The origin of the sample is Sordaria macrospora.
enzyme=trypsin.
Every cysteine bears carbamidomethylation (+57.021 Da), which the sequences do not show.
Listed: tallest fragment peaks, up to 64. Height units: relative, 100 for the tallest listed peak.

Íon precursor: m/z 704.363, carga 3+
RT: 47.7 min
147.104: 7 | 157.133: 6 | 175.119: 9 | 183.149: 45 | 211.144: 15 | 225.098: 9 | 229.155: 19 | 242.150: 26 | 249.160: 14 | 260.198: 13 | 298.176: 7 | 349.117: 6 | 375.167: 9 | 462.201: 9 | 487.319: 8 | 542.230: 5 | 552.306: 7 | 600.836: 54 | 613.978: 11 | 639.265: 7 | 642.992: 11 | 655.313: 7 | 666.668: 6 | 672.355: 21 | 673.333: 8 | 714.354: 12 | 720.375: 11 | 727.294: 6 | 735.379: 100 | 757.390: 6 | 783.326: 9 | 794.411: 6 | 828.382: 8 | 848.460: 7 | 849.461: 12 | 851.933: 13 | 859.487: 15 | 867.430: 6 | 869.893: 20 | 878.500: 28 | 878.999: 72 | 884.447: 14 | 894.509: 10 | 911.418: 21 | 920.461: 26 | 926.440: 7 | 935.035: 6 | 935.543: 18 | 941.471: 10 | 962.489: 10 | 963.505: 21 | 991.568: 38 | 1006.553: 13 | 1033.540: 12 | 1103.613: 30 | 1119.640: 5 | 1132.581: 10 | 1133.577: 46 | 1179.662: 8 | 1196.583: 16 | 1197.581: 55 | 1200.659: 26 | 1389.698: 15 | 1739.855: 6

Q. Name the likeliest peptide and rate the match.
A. IASHDDGSKPPFGISDNILK
How sure: confident, 99%

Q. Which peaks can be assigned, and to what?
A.
- 157.133: a2
- 260.198: y2
- 487.319: y4
- 552.306: y10²⁺
- 600.836: y11²⁺
- 613.978: y17³⁺
- 639.265: b6
- 642.992: y18³⁺
- 655.313: b13²⁺
- 666.668: y19³⁺
- 672.355: y6-NH3
- 783.326: b8
- 794.411: y15²⁺
- 851.933: y16²⁺
- 859.487: y8
- 869.893: b17²⁺
- 911.418: b9
- 920.461: y17²⁺
- 926.440: b18²⁺
- 1006.553: y9
- 1103.613: y10
- 1200.659: y11